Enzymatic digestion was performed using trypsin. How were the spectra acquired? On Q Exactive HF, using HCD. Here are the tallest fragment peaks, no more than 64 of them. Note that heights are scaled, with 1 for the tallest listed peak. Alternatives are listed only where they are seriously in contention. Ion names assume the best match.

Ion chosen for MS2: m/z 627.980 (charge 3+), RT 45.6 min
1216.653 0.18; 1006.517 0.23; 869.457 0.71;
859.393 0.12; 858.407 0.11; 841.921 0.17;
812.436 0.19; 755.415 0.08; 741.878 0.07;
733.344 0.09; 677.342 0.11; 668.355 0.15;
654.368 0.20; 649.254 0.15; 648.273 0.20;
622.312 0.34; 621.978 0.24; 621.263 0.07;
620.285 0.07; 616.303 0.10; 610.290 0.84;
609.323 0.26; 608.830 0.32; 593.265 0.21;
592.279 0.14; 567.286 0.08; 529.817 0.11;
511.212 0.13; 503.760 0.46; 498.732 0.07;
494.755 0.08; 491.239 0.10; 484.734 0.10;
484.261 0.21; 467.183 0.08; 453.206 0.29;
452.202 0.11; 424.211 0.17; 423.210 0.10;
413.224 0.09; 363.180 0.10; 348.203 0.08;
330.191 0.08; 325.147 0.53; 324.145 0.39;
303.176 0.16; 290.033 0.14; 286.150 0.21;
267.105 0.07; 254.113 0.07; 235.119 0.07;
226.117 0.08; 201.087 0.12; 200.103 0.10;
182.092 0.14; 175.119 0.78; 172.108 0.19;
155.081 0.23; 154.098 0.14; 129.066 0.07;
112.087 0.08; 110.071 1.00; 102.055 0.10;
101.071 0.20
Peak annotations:
* 175.119 = y1 +R
* 413.224 = y3 +HT
* 484.261 = y4 +A
* 654.368 = y6 +GI
* 755.415 = y7 +T
* 812.436 = y8 +G
* 869.457 = y9 +G
* 1006.517 = y10 +H
* 503.760 = y10++
* 1216.653 = y12 +PL
* 608.830 = y12++
* 741.878 = y14++ +EH
* 841.921 = y16++ +AE
* 200.103 = b2 +QA
* 494.755 = y10-H2O++
* 668.355 = y13-H2O++
* 182.092 = b2-H2O
* 254.113 = b3-NH3
* 511.212 = b5-H2O
* 648.273 = b6-H2O
* 649.254 = b6-NH3
* 858.407 = b8-H2O
* 859.393 = b8-NH3
* 498.732 = b9-NH3++
* 101.071 = a1
* 172.108 = a2
* 621.978 = prec-H2O+++
* 201.087 = AE internal
* 235.119 = HP internal
* 348.203 = HPL internal
* 102.055 = immonium E
* 110.071 = immonium H
* 112.087 = immonium R-NH3
* 622.312 = prec-H2O+++ M+1
Match: QAAEEHPLHGGTGIAHTR
Confidence: 99%
Modified residues: none
Chemical formula: C79H124N28O26
Matched intensity: 59%
Backbone bonds with an ion: 11 of 17
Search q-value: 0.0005
Observed mass: 1880.918 Da
Termini: one end was not made by the enzyme